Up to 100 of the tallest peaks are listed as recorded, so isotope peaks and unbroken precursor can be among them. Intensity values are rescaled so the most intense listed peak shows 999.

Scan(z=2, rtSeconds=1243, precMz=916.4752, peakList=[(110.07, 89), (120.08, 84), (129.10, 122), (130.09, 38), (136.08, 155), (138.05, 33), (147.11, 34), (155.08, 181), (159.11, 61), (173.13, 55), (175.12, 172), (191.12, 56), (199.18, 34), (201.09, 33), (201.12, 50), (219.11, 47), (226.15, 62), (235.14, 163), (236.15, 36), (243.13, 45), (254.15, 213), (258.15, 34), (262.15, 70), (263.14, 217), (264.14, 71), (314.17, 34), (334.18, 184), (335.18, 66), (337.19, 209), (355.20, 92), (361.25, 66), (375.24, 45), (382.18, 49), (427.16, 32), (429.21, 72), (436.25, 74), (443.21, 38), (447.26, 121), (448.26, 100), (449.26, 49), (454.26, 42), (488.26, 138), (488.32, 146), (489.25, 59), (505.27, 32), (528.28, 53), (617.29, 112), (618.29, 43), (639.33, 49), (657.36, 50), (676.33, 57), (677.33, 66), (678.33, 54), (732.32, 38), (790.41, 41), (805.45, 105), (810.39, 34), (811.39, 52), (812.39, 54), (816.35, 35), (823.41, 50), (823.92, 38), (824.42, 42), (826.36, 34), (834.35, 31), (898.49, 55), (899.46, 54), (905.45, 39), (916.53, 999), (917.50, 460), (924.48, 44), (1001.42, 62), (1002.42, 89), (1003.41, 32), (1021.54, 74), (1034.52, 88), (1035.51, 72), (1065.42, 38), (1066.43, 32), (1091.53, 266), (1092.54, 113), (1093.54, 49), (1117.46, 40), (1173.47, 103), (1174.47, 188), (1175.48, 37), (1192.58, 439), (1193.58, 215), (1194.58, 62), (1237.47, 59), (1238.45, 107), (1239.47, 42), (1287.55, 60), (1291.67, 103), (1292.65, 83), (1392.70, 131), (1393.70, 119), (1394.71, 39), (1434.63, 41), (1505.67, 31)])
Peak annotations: 175.12 (y1), 375.24 (y3), 488.32 (y4), 805.45 (y7), 489.25 (y9(2+)), 1034.52 (y10), 1091.53 (y11), 1192.58 (y12), 1291.67 (y13), 1392.70 (y14), 823.41 (y17(2+)), 159.11 (a2), 254.15 (int(VPG)), 258.15 (int(GVT)), 355.20 (int(PGVT)), 823.92 (y17(2+) isotope), 824.42 (y17(2+) 2nd isotope), 1035.51 (y10 isotope), 1193.58 (y12 isotope), 1194.58 (y12 2nd isotope), 1393.70 (y14 isotope), 1394.71 (y14 2nd isotope)
Assignment: SVPGVTVTGGGDTTDISIR [confident, 99%]
PTMs: none | Elemental formula: C76H130N22O30 | Mass error: +1.9 ppm | Share of listed intensity explained: 28% | From protein: Iron-regulated outer membrane virulence protein (irgA, P0C6R0) | Location: 75-93 | Taxon: Vibrio cholerae | Precursor neutral mass: 1830.936 Da
Likely also present: VYAFLGDGEM(ox)DEPESR (2+, m/z 915.90): 262.15 (y2), 263.14 (b2), 334.18 (b3), 617.29 (y5), 732.32 (y6), 1065.42 (y9), 1237.47 (y11)

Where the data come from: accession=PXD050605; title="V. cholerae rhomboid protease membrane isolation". Organism(s): Vibrio cholerae O1 biovar El Tor str. N16961. Experimental condition: strain: N16961; material: membrane fraction; fraction: gel band 10. Proteins were digested with trypsin. Run on Orbitrap Fusion Lumos.